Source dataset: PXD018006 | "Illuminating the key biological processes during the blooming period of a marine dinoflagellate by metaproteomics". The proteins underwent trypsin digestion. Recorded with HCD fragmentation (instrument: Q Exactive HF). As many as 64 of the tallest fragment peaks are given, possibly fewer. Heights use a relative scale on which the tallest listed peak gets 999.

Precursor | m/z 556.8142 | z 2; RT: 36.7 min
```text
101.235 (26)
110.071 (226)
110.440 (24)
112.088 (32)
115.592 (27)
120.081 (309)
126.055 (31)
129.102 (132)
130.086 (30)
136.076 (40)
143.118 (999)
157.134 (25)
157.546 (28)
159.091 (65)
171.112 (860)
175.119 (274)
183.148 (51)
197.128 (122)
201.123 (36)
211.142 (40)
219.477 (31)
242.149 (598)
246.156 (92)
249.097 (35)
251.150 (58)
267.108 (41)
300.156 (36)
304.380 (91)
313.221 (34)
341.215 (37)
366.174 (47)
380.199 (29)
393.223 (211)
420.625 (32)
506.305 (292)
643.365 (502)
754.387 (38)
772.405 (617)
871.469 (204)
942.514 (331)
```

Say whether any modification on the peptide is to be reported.
No modification to report.

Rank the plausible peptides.
GLAVEHLFAR
Estimated probability: 99%

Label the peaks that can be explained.
110.07 → imm. H
112.09 → imm. R-NH3
120.08 → imm. F
143.12 → a2
171.11 → b2
175.12 → y1
242.15 → b3
246.16 → y2
249.10 → int(EH-H2O)
251.15 → int(HL)
267.11 → int(EH)
300.16 → int(AVE)
313.22 → a4
341.22 → b4
366.17 → int(VEH)
393.22 → y3
506.31 → y4
643.37 → y5
754.39 → y6-H2O
772.41 → y6
871.47 → y7
942.51 → y8

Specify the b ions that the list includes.
b2, b3 and b4.

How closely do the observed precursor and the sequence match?
Referenced to the computed m/z of 556.8142, the error is 0.0 ppm.

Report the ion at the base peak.
It is a2 at m/z 143.118: the first 2 residues (GL), charge 1+, minus CO.

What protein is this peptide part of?
Sucrose phosphatase-like domain-containing protein (PCOR1329_LOCUS63888, A0ABN9W7S5, Prorocentrum cordatum), residues 134 to 143.